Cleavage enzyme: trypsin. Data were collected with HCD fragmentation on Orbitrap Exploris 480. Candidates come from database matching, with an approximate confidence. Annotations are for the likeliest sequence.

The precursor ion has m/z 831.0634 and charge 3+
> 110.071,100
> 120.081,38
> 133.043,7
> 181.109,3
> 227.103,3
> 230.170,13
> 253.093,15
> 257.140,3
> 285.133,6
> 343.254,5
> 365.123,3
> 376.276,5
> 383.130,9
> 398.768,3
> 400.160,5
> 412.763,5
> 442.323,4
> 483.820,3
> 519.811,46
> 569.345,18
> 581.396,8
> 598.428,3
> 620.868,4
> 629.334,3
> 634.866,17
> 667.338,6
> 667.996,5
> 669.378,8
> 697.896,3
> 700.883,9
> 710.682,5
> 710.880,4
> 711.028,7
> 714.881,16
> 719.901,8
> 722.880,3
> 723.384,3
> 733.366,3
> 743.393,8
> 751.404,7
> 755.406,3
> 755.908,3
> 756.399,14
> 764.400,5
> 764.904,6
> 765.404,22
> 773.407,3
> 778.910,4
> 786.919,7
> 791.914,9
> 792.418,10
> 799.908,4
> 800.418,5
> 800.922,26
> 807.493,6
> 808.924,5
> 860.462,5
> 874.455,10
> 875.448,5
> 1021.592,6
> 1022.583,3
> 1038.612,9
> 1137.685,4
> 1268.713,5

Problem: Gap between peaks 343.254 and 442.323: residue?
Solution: For a gap of 99.069, the match is valine (V), with residue mass 99.068.

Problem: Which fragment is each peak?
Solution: b1 at 343.254; b2 at 442.323; b3 at 598.428; b5++ at 412.763; b7 at 1038.612; b7++ at 519.811; b8 at 1137.685; b8++ at 569.345; b9 at 1268.713; b9++ at 634.866; b10++ at 714.881; b11++ at 765.404; b12++ at 800.922; b13++ at 874.455; b3-NH3 at 581.396; b5-NH3 at 807.493; b7-NH3 at 1021.592; b11-H2O++ at 756.399; b12-H2O++ at 791.914; b12-NH3++ at 792.418; int(PE) at 227.103; int(HD) at 253.093; int(FH-CO) at 257.140; int(FH) at 285.133; int(FHD) at 400.160; imm H at 110.071; imm F at 120.081; imm C(cam) at 133.043; tag ion at 230.170

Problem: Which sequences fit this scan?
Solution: (+229.16)-LVRPEVDVMC(+57.02)TAFHDNEET
Conf.: high

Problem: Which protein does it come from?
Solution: Albumin (ALB, P02768), residues 139 to 157.

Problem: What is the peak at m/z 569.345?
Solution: The ion b8++ gives the peak at m/z 569.345; it corresponds to the first 8 residues (LVRPEVDV), charge 2+.

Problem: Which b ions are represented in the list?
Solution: b1, b2, b3, b5, b7, b8, b9, b10, b11, b12 and b13.